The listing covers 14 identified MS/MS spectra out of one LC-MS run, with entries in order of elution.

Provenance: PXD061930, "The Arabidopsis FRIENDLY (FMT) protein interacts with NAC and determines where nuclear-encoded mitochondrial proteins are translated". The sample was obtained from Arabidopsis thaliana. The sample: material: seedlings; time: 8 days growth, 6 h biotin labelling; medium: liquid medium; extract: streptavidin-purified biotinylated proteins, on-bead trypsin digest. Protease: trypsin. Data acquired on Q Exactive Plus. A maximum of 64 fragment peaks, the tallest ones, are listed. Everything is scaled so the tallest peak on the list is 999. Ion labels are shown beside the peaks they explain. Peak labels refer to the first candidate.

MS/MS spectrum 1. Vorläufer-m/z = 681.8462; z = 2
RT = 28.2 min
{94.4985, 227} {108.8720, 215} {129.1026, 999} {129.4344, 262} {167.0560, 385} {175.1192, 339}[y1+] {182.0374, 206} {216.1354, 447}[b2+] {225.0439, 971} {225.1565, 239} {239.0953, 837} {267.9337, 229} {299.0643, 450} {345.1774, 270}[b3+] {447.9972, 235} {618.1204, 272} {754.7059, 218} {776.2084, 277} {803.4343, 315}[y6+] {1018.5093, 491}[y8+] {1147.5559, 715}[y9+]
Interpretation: SKESQEEEIKR
Conf.: good, 90%
Other possibilities: none in contention

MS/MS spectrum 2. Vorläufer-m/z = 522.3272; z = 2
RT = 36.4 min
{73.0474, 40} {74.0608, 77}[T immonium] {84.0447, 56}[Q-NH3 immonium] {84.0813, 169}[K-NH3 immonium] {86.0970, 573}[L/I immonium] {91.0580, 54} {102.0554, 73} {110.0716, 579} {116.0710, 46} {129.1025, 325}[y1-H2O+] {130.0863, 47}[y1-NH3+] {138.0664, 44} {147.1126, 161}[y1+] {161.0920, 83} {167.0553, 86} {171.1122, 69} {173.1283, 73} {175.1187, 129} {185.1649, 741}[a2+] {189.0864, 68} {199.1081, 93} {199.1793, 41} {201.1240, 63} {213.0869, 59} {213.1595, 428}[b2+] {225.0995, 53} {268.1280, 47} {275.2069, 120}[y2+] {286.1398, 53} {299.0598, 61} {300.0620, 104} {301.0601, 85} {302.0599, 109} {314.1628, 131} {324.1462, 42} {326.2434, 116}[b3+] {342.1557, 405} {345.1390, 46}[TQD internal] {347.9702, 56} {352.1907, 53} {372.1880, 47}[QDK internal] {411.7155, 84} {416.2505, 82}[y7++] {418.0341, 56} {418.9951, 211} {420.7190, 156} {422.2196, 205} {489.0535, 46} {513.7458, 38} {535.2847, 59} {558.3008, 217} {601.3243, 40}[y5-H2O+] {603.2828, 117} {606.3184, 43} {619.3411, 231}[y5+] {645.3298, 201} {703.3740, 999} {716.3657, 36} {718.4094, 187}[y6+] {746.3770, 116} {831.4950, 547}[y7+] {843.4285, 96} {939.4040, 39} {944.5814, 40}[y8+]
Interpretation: VILVTQDKK
Conf.: firm, 99%
Other possibilities: none in contention

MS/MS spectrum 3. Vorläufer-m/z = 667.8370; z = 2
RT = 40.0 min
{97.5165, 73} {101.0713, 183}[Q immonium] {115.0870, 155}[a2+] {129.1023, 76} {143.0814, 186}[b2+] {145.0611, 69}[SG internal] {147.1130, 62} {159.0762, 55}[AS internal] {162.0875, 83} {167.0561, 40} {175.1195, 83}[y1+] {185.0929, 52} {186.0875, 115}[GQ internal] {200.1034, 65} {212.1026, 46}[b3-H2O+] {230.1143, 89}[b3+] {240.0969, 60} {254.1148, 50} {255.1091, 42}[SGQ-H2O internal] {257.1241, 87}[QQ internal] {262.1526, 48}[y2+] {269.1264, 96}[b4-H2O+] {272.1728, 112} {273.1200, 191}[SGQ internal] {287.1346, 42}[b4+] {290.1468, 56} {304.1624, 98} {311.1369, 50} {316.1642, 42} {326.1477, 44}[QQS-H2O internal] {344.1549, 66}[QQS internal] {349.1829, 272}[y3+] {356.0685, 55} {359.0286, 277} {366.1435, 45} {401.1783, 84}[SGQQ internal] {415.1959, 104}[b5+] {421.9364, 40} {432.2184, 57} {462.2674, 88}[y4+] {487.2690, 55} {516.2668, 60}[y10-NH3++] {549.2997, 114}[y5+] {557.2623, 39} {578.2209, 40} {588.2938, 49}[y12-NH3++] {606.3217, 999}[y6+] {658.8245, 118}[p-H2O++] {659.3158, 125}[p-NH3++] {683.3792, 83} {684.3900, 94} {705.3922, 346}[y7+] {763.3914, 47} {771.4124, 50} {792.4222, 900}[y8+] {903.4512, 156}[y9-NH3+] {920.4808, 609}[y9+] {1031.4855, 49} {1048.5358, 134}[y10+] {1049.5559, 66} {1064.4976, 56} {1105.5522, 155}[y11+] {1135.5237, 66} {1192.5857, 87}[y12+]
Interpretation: AASGQQSVGSISSR
Conf.: firm, 99%
Other possibilities: none in contention

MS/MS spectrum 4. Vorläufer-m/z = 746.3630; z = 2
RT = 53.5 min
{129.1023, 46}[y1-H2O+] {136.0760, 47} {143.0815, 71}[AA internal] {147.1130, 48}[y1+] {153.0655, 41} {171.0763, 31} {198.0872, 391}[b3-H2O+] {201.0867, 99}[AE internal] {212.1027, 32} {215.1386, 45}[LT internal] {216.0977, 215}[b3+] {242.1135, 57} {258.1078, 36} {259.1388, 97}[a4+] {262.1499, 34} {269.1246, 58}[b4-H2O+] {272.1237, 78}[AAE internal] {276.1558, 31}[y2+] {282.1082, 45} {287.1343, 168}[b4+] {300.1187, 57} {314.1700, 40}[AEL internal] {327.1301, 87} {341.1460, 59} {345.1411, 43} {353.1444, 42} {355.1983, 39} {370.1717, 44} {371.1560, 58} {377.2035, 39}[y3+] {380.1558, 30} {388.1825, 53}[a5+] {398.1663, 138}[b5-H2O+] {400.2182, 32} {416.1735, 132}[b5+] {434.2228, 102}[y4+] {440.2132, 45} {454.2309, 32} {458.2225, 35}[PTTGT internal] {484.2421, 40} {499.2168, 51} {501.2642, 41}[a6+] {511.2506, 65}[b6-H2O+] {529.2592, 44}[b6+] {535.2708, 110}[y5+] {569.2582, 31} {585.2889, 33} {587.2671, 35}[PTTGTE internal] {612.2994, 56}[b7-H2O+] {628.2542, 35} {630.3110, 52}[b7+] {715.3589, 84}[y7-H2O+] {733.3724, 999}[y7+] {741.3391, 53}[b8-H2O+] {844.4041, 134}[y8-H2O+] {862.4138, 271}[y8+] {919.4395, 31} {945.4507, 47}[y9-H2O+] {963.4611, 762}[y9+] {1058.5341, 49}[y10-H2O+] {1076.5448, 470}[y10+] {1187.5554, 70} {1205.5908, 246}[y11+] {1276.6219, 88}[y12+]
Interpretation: GSAAELTEPTTGTEK
Conf.: firm, 99%
Other possibilities: none in contention

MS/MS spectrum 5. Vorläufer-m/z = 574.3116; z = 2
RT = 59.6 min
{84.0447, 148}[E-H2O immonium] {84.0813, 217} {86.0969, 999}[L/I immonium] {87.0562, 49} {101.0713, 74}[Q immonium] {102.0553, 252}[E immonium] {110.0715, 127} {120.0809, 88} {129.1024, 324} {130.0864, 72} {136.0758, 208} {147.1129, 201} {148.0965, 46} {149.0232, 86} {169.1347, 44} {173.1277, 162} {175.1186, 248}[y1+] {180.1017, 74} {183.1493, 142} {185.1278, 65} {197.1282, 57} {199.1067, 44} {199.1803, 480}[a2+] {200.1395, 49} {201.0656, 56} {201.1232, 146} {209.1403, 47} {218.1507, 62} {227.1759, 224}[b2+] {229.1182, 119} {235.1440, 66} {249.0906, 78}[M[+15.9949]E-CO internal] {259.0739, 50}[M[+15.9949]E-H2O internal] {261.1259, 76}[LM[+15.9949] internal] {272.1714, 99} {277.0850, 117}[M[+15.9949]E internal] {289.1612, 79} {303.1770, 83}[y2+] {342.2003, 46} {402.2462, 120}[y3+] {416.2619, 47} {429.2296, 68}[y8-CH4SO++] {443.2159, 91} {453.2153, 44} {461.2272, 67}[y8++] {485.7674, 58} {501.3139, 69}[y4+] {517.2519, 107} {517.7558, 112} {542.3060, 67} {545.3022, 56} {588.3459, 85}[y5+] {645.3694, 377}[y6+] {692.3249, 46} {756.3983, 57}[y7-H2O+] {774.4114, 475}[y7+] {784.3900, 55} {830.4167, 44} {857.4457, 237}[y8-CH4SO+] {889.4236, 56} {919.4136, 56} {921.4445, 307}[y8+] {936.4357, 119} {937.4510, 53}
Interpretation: LLM[+15.9949]EGSVVQR
Conf.: firm, 99%
Other possibilities: none in contention

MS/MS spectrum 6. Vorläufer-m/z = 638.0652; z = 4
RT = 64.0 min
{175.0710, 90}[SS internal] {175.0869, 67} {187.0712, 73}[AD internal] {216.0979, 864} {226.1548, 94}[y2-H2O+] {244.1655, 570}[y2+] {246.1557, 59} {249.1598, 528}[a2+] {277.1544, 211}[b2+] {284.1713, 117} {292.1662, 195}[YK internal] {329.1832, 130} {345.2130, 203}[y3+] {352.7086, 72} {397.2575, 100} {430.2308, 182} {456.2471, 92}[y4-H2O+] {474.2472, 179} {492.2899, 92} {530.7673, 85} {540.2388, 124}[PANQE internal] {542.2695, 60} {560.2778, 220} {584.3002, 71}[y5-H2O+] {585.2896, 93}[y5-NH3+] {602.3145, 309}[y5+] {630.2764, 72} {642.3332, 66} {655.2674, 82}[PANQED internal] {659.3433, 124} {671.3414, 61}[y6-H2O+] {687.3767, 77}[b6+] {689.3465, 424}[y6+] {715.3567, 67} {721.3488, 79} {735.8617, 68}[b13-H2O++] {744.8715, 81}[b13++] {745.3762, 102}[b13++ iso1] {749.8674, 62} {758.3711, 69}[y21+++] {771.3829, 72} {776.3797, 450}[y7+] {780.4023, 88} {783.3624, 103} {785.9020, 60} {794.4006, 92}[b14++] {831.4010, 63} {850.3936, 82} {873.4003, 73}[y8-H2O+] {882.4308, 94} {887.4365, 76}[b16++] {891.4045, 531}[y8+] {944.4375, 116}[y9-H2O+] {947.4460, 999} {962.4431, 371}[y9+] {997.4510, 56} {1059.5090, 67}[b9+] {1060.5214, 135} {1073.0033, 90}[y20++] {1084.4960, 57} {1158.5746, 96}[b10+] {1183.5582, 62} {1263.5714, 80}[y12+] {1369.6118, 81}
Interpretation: LYKPANQEDVKDSVADSSQETPK
Conf.: firm, 99%
Other possibilities: none in contention
Probably mixed in: TNLPEYQGPEK [z=2] - b2+ 216.0979, b3+ 329.1832, y4+ 430.2308, y6+ 721.3488, y7+ 850.3936, y8+ 947.4460

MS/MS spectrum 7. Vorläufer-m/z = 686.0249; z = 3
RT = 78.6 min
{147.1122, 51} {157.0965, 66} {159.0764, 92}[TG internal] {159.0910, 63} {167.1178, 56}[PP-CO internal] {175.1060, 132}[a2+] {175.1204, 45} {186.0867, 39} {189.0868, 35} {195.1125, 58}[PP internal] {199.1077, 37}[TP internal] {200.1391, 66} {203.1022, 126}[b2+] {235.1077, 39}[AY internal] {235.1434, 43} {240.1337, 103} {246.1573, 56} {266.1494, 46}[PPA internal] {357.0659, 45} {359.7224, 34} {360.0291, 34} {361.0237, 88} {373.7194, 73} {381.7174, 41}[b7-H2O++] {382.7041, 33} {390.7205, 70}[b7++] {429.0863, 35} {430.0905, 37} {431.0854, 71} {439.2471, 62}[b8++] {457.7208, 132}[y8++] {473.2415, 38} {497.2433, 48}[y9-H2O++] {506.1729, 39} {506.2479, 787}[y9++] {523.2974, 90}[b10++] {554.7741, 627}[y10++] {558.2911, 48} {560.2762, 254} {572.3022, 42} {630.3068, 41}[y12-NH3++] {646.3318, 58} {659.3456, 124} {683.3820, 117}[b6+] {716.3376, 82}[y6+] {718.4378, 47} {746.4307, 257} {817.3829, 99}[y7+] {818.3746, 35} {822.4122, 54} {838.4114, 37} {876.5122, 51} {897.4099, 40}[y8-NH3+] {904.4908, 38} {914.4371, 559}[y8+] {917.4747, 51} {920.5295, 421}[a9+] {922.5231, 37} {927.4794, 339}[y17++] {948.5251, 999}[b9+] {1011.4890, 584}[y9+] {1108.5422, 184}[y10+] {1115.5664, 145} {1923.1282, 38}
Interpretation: TTPNRLPPAPPPTGSAYRY
Conf.: firm, 99%
Other possibilities: none in contention

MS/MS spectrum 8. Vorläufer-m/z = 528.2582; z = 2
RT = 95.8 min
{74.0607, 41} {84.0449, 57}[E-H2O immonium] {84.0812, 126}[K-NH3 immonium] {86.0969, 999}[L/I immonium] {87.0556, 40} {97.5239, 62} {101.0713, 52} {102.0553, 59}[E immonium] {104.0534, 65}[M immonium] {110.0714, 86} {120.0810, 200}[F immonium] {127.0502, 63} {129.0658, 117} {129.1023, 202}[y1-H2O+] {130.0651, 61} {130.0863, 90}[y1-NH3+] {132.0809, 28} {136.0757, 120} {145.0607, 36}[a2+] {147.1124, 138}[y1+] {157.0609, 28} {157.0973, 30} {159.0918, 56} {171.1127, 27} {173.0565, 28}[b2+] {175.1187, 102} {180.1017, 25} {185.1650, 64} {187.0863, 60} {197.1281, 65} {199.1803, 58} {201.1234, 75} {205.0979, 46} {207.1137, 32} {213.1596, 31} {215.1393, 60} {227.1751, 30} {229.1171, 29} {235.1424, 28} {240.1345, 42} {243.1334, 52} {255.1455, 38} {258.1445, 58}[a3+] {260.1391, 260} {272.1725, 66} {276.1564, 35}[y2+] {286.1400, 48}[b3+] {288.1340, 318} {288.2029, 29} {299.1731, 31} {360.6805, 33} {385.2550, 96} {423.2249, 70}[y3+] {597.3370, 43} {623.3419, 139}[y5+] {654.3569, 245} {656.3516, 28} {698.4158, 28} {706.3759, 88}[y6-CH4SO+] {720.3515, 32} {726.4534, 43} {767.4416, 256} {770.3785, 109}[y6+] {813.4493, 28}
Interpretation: GDIM[+15.9949]SLFEK
Conf.: firm, 99%
Other possibilities: none in contention

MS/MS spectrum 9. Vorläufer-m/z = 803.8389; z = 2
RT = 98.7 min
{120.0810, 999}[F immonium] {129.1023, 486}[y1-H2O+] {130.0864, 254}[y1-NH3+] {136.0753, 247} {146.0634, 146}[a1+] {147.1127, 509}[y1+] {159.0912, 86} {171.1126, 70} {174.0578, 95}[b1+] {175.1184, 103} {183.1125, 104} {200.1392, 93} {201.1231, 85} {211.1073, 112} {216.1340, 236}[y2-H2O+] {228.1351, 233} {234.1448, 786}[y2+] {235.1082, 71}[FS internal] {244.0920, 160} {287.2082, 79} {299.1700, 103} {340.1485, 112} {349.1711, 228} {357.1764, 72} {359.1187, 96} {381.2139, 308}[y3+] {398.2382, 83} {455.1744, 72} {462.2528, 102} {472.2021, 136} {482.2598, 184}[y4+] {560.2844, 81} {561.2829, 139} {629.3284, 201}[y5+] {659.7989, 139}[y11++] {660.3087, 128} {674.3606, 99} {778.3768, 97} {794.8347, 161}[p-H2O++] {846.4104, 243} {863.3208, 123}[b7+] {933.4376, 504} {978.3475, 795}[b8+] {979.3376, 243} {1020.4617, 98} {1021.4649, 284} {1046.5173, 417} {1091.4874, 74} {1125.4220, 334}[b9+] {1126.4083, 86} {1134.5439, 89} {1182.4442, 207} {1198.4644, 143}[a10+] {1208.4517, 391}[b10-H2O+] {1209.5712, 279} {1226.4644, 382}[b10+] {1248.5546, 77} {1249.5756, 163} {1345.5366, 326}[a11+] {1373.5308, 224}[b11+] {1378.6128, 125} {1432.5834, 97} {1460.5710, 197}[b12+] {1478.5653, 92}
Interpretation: [+42.0106]-MDTSRDDDFTFSK
Conf.: firm, 99%
Other possibilities: none in contention
Probably mixed in: VGLQYLSGDISGGNAR [z=2] - y1+ 175.1184, b4+ 398.2382, y7+ 674.3606, y9+ 846.4104, y10+ 933.4376, y11+ 1046.5173

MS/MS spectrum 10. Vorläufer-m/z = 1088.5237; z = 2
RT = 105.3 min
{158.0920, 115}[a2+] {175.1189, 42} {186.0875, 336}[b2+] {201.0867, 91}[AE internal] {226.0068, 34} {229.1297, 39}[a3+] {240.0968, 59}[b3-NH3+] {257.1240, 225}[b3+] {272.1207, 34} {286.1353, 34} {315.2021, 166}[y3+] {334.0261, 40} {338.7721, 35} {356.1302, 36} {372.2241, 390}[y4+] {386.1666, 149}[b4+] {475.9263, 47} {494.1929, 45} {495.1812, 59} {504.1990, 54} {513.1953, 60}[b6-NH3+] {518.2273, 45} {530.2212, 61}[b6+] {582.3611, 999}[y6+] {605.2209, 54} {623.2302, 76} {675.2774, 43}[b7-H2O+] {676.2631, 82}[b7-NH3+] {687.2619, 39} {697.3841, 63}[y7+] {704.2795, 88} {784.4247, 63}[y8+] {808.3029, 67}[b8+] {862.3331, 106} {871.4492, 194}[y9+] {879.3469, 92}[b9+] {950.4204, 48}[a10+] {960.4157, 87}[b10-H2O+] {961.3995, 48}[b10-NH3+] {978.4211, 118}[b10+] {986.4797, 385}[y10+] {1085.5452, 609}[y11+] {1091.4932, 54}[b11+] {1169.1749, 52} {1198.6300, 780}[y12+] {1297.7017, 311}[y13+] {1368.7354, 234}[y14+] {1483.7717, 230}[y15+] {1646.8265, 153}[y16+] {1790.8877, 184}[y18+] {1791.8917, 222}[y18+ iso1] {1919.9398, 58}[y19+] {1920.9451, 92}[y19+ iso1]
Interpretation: NAAEGSYDAVIVDSSDPIGPAK
Conf.: firm, 99%
Other possibilities: none in contention

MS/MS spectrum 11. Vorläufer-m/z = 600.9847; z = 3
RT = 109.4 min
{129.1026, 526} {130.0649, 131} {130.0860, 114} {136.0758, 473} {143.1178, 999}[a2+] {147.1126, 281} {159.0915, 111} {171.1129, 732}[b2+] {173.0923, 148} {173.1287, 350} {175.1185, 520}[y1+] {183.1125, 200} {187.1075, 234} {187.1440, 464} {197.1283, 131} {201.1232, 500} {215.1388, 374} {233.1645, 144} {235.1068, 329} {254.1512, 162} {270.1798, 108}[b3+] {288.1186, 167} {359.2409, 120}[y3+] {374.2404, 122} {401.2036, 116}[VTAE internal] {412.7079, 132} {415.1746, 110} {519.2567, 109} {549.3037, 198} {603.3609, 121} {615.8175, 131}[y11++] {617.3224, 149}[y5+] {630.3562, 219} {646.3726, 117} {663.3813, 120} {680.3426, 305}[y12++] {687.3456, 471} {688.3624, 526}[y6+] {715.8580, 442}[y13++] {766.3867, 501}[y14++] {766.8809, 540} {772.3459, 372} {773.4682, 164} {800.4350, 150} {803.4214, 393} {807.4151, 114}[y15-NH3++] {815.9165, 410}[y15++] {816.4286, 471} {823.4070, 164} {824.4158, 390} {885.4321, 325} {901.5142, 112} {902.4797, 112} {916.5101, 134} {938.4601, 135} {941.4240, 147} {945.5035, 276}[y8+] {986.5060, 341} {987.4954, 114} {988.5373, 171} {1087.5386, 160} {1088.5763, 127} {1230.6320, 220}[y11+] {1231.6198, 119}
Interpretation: AVVTAEGDIEKAEEALR
Conf.: firm, 99%
Other possibilities: none in contention
Probably mixed in: KGLDEDNLLDNSLNLK [z=3] - y1+ 147.1126, y3+ 374.2404, b7+ 772.3459, y7+ 803.4214, b8+ 885.4321, y8+ 916.5101

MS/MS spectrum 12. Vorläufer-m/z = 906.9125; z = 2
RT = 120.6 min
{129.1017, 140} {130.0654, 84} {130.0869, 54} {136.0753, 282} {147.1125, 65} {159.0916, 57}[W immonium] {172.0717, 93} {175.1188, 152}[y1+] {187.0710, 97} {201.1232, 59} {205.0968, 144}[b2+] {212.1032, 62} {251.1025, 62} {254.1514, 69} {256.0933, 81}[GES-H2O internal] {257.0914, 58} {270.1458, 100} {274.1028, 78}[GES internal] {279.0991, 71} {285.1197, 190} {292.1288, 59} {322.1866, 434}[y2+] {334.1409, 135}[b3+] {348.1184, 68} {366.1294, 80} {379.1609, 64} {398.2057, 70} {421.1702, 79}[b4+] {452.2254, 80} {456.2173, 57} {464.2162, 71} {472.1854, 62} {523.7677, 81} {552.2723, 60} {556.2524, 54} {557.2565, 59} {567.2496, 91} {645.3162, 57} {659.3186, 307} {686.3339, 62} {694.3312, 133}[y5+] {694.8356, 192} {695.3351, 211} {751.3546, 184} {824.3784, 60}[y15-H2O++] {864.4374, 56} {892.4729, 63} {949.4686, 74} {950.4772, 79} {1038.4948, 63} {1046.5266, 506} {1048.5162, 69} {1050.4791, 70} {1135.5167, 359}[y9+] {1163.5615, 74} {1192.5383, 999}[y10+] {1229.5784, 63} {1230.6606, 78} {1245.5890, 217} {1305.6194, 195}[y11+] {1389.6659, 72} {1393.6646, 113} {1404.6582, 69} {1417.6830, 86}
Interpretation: FGESSIGPTNEWADFR
Conf.: firm, 99%
Other possibilities: none in contention

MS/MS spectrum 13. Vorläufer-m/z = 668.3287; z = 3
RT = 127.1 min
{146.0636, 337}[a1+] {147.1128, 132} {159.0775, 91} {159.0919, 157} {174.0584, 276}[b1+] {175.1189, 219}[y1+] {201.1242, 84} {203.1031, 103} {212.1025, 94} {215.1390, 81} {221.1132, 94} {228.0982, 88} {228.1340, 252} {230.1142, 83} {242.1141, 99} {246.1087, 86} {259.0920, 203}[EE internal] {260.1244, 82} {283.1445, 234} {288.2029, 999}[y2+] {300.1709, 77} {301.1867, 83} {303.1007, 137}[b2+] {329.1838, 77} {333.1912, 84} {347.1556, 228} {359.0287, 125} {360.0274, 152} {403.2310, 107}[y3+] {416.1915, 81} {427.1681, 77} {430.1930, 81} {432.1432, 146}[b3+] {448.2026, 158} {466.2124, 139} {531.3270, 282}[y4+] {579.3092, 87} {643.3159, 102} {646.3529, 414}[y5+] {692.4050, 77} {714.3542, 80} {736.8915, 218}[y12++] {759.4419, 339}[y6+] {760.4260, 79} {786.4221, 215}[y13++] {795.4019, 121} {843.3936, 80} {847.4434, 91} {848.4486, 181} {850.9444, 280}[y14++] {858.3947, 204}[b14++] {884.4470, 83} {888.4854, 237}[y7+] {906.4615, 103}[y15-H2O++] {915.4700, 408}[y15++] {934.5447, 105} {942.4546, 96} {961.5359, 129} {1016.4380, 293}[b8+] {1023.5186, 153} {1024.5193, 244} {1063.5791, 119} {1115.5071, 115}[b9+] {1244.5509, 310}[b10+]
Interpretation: [+42.0106]-MEEVAREEVEIDKDLR
Conf.: firm, 99%
Other possibilities: none in contention

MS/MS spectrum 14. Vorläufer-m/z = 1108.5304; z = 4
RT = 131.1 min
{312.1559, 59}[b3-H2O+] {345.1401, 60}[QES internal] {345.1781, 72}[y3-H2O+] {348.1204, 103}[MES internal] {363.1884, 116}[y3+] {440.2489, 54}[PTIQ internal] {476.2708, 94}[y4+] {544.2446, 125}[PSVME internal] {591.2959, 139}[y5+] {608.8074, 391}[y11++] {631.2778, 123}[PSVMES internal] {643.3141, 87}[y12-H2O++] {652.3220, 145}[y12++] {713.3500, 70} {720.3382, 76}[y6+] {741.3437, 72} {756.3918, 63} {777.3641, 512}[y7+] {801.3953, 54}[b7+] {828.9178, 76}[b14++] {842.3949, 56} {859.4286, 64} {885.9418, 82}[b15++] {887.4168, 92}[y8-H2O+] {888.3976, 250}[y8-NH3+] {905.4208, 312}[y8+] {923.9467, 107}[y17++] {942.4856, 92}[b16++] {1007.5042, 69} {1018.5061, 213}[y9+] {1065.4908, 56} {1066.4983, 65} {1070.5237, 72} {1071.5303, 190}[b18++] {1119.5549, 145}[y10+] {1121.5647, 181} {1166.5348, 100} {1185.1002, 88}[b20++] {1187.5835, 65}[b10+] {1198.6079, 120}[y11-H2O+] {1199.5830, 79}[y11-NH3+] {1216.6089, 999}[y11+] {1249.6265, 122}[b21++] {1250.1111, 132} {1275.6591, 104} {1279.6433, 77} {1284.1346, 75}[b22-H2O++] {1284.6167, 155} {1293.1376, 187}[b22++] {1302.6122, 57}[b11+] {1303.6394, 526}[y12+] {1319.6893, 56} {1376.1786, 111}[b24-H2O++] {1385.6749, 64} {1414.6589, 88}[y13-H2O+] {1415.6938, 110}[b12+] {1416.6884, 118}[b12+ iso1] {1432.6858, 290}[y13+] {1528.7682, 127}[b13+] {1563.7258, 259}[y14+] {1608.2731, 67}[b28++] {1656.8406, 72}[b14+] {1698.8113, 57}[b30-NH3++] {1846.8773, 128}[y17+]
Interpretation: EVTVDKEKEEDIIQNIEEVQESPSVMESPTIQGEDIESK
Conf.: firm, 99%
Other possibilities: none in contention